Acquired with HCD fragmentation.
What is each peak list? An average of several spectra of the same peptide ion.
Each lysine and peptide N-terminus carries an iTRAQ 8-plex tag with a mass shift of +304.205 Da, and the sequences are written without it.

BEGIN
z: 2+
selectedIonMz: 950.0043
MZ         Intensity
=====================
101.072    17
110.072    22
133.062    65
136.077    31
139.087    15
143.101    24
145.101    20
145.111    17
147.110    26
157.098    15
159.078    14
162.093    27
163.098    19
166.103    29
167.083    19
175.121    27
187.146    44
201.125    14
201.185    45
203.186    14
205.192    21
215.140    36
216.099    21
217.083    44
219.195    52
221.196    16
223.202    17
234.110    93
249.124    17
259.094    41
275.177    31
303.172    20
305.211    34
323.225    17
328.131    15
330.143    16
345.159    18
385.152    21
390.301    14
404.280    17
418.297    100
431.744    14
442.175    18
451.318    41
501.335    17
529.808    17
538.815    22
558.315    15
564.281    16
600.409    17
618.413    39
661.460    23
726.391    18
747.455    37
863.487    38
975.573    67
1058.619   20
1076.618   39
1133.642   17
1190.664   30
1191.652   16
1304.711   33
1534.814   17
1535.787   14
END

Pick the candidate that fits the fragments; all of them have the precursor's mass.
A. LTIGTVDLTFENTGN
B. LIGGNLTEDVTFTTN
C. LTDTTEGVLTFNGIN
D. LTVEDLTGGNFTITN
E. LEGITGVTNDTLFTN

D, sequence LTVEDLTGGNFTITN.

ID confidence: near certain
Assignments:
133.062	y1
216.099	y2-H2O
217.083	y2-NH3
234.110	y2
305.211	whole tag
330.143	int(TGGN)
390.301	a1
418.297	b1
501.335	b2-H2O
600.409	b3-H2O
618.413	b3
747.455	b4
975.573	b6
1058.619	b7-H2O
1076.618	b7
1133.642	b8
1190.664	b9
1191.652	b9 isotope
1304.711	b10
1534.814	b12-H2O
1535.787	b12-NH3